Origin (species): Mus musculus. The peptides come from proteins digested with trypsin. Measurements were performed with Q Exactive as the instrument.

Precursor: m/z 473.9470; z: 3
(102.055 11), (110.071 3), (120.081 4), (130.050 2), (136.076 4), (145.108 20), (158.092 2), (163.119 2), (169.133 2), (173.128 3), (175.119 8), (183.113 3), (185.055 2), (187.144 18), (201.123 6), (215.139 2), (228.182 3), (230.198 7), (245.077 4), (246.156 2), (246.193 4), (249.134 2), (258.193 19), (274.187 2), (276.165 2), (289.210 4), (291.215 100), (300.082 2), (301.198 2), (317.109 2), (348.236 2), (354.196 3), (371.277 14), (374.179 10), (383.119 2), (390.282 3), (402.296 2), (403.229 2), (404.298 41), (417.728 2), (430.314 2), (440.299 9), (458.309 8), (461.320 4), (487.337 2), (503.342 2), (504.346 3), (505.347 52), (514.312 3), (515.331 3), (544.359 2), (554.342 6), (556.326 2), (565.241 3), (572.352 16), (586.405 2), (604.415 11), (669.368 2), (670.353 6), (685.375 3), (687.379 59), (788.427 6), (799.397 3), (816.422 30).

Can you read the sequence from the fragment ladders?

The precursor m/z of 473.9470 at charge 3+ translates to a neutral mass of 1418.819 Da.

y series read C-terminus first; origin at water plus a proton (19.018):
y1 291.215: +272.197 = K(+144.10)
y2 404.298: +113.083 = L/I
y3 505.347: +101.049 = T
y4 604.415: +99.068 = V
End of the y ladder to MH+: 815.41 = an unresolved gap

b fragments, read from the N-terminus, starting with one proton (1.007):
b1 258.193: +257.186 = L/I with the terminal +144.10
b2 371.277: +113.084 = L/I
b3 458.309: +87.032 = S
b4 572.352: +114.043 = N
b5 687.379: +115.027 = D
b6 816.422: +129.043 = E

This spectrum was matched to [iTRAQ4plex]-LLSNDEVTIK[iTRAQ4plex], which has a computed mass of 1418.822 Da. Telling L from I takes more than these masses.

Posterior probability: 99%
Peaks accounted for:
y1	291.215
b5	687.379
y3	505.347
y2	404.298
b6	816.422
tag ion	145.108
b1	258.193
internal TI-CO	187.144
b4	572.352
b2	371.277
immonium E	102.055
y4	604.415
b3-H2O	440.299
b3	458.309
a1	230.198
b5-NH3	670.353
a6	788.427
internal LS	201.123
b4-H2O	554.342
internal DE	245.077
internal LS-CO	173.128
b6-NH3	799.397
internal LS-H2O	183.113
y3-H2O	487.337
y4-H2O	586.405
b5-H2O	669.368
internal TI	215.139
a3	430.314
y1-NH3	274.187
internal SND	317.109
a4	544.359